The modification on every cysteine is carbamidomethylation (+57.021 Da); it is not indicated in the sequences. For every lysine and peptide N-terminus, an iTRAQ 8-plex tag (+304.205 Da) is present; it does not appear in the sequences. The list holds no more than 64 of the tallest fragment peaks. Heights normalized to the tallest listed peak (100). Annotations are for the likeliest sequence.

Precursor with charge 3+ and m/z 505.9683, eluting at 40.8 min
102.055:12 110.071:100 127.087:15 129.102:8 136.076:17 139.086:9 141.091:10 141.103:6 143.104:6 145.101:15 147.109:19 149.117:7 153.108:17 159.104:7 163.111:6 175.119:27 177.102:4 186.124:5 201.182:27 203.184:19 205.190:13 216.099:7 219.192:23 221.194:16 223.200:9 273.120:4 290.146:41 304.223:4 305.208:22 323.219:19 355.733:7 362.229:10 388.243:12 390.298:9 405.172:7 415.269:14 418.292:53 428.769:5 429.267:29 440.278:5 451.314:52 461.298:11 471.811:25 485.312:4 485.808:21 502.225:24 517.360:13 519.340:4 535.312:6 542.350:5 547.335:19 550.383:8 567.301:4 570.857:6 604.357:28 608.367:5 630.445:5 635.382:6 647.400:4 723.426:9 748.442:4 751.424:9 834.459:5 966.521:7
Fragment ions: y1 at 451.314, y2 at 550.383, b1 at 418.292, b2 at 547.335, b3 at 604.357, b4 at 751.424, b6 at 966.521, y3-NH3 at 647.400, y4-NH3 at 748.442, b5-H2O at 834.459, a1 at 390.298, a2 at 519.340, a4 at 723.426, immonium E at 102.055, tag ion at 305.208
What it could be: {"IEGFTNVK": "confident, 99%"}
Theoretical neutral mass: 1514.8918 Da
Matched intensity: 26%
Bonds covered: 6 of 7
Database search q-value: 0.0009
Precursor neutral mass: 1514.883 Da
Residues whose order the peaks leave open: T5-N6

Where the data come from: The sample analysed here came from Capra hircus. Sample details: strain: Anhui white goat; material: ovary; itraq mix: prepubertal and pubertal ovaries. Protease: trypsin. Spectrometer: Q Exactive HF.